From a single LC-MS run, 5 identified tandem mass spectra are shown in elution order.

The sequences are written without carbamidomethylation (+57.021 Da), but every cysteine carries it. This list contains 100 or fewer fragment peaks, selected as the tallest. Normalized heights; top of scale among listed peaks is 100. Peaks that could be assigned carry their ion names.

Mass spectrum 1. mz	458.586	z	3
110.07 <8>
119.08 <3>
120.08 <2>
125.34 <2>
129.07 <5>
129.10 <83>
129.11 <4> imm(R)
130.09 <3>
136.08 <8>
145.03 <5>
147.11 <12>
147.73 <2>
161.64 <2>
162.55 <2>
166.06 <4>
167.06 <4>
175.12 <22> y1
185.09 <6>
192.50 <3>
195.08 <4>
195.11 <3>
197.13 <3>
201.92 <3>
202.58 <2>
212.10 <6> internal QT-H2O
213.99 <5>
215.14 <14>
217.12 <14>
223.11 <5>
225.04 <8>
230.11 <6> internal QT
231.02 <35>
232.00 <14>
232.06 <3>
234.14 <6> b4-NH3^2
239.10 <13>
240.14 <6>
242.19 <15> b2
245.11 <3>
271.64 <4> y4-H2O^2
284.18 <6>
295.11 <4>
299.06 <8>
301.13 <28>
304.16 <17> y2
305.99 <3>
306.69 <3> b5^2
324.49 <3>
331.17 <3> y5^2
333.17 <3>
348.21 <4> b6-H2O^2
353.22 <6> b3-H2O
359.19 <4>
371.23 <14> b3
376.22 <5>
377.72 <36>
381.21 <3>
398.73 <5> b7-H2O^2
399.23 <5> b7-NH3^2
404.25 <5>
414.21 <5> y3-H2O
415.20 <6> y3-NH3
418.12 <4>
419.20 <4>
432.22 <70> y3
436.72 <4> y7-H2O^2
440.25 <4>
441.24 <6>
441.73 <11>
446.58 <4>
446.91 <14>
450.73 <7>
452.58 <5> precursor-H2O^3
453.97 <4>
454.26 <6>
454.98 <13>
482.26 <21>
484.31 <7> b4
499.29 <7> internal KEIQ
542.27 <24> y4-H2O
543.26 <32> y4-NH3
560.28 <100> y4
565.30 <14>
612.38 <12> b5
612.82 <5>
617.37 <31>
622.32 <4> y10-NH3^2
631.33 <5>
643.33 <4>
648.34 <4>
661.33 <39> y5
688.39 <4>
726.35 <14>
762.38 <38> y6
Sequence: LKEIQTTQQER (prob. 99%)
Protein: Mitotic checkpoint serine/threonine-protein kinase BUB1 beta (BUB1B, O60566) | Observed mass: 1372.736 Da

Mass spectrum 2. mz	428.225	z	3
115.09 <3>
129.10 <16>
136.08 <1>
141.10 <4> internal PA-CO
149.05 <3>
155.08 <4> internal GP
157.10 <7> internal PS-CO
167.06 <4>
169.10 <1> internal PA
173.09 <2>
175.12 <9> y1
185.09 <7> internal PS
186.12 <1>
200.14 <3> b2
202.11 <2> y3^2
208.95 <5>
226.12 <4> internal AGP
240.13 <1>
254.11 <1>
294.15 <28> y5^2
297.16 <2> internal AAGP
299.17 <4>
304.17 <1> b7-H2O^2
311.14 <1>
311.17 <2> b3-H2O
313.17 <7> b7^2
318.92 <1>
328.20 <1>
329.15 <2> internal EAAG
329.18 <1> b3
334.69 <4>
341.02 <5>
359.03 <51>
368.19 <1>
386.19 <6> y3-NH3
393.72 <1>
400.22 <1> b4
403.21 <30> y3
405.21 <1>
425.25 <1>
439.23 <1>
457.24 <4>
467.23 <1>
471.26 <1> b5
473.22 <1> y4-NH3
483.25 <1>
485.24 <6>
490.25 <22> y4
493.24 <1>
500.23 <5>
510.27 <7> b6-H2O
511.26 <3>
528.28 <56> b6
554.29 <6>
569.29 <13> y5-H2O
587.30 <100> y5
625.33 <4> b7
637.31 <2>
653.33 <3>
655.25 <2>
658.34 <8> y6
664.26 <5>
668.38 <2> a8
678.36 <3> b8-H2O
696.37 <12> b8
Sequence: AKEAAGPAPSPMR (prob. 99%)
Protein: Cell division cycle protein 20 homolog (CDC20, Q12834) | Observed mass: 1281.653 Da

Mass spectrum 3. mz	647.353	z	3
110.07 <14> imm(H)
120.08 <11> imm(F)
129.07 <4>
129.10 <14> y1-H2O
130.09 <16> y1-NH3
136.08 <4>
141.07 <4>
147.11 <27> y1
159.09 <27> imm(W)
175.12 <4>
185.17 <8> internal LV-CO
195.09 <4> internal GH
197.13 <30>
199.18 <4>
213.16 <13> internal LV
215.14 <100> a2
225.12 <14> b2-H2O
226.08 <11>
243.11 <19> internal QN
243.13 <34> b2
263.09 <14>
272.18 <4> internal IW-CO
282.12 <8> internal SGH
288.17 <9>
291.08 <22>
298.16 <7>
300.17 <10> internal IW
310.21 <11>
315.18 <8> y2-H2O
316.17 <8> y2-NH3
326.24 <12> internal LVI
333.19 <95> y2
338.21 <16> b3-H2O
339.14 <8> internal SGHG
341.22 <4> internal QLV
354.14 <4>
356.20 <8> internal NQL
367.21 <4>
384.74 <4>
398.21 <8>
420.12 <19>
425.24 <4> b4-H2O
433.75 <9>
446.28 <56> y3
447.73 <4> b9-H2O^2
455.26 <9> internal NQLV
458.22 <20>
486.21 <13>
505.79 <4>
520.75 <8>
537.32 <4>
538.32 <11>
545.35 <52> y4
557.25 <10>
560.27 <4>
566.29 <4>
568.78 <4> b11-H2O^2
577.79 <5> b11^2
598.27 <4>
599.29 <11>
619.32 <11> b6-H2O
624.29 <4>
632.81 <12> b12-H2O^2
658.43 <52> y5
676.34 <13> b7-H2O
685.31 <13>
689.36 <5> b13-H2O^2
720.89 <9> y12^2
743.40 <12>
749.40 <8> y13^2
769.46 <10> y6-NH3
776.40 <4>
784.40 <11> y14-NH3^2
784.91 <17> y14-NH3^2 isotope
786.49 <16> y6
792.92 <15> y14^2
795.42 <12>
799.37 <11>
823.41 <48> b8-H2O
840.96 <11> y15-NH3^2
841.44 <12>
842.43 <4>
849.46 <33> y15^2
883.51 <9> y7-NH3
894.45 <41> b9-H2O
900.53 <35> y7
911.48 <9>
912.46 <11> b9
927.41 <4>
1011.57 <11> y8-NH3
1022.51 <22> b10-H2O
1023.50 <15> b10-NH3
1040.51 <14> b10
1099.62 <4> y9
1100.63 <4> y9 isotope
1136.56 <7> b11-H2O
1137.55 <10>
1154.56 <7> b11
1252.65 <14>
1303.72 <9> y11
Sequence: ELISGHGFAQNQLVIWK (prob. 99%)
Protein: Cell division cycle protein 20 homolog (CDC20, Q12834) | Observed mass: 1939.037 Da

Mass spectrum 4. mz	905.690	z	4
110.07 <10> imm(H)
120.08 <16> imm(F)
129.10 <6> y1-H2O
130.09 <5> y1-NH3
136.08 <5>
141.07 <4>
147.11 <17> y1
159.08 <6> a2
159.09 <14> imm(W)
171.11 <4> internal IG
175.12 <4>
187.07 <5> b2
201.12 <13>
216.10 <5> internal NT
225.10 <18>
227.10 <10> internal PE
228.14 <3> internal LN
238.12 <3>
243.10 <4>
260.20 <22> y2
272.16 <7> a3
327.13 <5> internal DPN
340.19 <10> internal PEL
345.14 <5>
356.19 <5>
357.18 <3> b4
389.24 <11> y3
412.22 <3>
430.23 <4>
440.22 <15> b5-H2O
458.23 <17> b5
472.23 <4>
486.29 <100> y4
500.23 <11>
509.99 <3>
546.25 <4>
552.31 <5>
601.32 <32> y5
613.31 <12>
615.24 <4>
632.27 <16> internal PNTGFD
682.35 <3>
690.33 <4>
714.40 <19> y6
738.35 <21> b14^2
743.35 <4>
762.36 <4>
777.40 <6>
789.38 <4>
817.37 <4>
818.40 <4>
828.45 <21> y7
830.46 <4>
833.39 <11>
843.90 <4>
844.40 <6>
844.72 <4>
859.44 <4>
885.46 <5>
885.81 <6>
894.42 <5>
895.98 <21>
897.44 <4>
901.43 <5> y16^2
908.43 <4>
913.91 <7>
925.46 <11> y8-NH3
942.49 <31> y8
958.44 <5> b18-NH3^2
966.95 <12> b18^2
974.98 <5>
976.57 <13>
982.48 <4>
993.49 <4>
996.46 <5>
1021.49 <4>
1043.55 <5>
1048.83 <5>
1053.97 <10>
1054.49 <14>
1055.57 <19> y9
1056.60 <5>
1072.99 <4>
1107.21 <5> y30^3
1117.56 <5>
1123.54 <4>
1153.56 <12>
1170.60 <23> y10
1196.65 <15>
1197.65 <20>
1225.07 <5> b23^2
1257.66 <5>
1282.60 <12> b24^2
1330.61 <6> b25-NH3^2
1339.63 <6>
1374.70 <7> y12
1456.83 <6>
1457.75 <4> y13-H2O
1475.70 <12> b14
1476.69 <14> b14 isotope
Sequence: ADIGTPSNFQHIGHVGWDPNTGFDLNNLDPELK isolated at M+1 (prob. 90%)
Protein: Actin nucleation-promoting factor WASL (WASL, O00401) | Observed mass: 3618.731 Da (M+1 peak)

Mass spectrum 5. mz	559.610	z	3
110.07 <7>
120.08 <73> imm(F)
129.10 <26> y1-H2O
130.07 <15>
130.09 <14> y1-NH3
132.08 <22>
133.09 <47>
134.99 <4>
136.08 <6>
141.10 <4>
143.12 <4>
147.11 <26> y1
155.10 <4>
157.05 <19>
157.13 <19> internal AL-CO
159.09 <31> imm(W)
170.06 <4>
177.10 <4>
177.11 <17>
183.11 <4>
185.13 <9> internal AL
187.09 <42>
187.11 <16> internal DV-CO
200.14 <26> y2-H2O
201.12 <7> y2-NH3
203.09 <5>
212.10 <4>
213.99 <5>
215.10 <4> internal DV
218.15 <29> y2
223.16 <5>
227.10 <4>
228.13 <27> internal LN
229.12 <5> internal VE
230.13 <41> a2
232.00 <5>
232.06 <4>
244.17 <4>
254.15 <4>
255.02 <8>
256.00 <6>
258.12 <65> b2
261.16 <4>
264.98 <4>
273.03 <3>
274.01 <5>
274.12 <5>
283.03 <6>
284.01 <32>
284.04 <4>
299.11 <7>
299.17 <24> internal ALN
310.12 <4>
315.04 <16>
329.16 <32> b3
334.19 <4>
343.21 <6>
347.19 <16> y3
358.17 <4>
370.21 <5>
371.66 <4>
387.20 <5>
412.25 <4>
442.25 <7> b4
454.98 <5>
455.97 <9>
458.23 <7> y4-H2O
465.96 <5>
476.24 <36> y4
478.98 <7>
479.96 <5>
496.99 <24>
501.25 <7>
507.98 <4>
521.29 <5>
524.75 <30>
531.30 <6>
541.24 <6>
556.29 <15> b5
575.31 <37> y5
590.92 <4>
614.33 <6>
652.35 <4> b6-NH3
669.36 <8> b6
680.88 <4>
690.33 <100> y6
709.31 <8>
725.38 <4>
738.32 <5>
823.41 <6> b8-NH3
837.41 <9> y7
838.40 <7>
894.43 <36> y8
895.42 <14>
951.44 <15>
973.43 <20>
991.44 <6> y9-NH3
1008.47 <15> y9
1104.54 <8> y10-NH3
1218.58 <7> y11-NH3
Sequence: AWALNLNGFDVEEAK (prob. 90%)
Protein: Cell division cycle protein 20 homolog (CDC20, Q12834) | Observed mass: 1675.808 Da

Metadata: The biological material was derived from Homo sapiens. Digestion: trypsin. Ion dissociation was performed by HCD.